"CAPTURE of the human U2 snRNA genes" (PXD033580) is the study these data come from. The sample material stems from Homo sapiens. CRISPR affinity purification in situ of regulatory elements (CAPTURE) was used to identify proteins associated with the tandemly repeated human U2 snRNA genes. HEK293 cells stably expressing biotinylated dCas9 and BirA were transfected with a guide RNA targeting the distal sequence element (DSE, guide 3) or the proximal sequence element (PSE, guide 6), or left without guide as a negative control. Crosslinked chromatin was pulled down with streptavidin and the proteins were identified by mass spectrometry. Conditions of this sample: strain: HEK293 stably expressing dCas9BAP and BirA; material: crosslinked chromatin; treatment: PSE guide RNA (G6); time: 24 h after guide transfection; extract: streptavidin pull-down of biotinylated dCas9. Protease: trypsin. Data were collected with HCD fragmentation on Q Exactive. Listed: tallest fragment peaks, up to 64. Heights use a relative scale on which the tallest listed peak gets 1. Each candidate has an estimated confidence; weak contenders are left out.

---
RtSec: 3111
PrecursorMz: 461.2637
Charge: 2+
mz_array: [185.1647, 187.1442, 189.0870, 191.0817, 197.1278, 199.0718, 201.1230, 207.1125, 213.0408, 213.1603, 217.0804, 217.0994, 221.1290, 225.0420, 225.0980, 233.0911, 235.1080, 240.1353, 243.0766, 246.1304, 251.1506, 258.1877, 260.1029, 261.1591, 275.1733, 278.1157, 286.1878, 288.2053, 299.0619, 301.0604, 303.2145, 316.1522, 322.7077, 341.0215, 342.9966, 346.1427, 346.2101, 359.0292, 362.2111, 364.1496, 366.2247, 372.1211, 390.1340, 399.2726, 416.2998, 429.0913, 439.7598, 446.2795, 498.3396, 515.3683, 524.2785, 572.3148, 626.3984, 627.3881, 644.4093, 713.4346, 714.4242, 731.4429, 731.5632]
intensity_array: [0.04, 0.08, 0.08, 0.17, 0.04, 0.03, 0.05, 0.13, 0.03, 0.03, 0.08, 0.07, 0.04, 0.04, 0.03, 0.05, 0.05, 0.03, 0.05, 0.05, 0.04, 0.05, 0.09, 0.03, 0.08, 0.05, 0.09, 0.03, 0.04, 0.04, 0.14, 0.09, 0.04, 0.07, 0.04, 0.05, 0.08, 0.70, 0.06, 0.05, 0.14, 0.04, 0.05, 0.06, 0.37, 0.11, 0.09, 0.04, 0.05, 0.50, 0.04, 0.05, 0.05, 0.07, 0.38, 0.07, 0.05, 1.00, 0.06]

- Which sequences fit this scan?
  NYEVKLR (confidence 0.95)

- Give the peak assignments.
  258.1877 -> y_4^2+, 260.1029 -> b_2-18, 278.1157 -> b_2, 288.2053 -> y_2, 322.7077 -> y_5^2+, 390.1340 -> b_3-17, 399.2726 -> y_3-17, 416.2998 -> y_3, 498.3396 -> y_4-17, 515.3683 -> y_4, 626.3984 -> y_5-18, 627.3881 -> y_5-17, 644.4093 -> y_5

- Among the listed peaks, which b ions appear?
  b2.

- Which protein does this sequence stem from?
  Helicase MOV-10 (MOV10, Q9HCE1), residues 335 to 341.